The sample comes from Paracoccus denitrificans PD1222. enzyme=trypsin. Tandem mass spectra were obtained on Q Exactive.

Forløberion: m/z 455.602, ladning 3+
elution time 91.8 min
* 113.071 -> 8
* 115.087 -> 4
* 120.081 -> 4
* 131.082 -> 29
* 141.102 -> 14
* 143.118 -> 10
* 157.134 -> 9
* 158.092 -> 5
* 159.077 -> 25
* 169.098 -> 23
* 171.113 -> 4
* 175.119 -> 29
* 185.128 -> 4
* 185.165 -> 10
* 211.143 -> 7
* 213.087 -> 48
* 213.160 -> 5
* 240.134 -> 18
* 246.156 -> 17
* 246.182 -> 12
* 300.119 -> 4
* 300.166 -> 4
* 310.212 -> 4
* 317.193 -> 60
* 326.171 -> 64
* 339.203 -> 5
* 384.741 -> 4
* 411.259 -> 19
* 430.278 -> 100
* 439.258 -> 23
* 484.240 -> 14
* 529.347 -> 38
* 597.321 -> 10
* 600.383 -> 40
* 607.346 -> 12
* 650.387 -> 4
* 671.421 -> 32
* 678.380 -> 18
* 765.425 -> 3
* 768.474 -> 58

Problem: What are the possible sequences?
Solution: ASPDLIPAAVLAAR (firm, 99%)

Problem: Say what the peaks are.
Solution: y1 175.119, y2 246.156, y3 317.193, y4 430.278, y5 529.347, y6 600.383, y7 671.421, y8 768.474, y8^2+ 384.741, b2 159.077, b5 484.240, b6 597.321, y1-NH3 158.092, y3-NH3 300.166, a2 131.082, internal PA-CO 141.102, internal AV-CO 143.118, internal LA-CO 157.134, internal PA 169.098, internal AV 171.113, internal LA 185.128, internal VL-CO 185.165, internal IP 211.143, internal PD 213.087, internal VL 213.160, internal PAA 240.134, internal SPD 300.119, internal PDL 326.171, internal PAAV 339.203, internal PDLI 439.258, internal PDLIPA 607.346

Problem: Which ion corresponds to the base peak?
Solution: Assignment for m/z 430.278: y4, i.e. the last 4 residues (LAAR), charge 1+.